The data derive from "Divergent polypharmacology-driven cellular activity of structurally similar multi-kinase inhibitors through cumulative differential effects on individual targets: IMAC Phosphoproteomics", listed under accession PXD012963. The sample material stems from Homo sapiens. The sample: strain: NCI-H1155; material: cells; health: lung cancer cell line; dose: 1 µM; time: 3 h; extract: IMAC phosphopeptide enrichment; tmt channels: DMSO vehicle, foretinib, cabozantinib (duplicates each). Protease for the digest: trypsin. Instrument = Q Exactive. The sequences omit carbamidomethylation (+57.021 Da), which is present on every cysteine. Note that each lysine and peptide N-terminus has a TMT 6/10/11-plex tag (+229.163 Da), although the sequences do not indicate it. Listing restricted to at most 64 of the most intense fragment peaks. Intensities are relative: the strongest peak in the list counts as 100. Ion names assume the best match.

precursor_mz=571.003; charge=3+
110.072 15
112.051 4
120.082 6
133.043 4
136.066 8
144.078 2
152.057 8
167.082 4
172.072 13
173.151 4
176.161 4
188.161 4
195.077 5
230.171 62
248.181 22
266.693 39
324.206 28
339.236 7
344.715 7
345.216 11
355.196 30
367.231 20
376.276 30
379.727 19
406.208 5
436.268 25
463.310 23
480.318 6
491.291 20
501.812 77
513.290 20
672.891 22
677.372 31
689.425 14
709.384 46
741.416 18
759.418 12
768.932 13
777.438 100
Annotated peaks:
m/z 110.072: imm H
m/z 230.171: tag ion
m/z 266.693: y2^2
m/z 324.206: y3^2
m/z 339.236: a1
m/z 355.196: b4^2
m/z 367.231: b1
m/z 376.276: y1
m/z 379.727: y4-H2O^2
m/z 436.268: y5-H2O^2
m/z 480.318: b2
m/z 501.812: y6^2
m/z 672.891: y9^2
m/z 709.384: b4
m/z 759.418: y4-NH3
Candidate peptides:
1. HLNDLLEDRK [98%]
Modified residues: only the fixed ones; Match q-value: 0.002; Observed mass: 1709.987 Da; Residues whose order the peaks leave open: N3-D4, L5-E7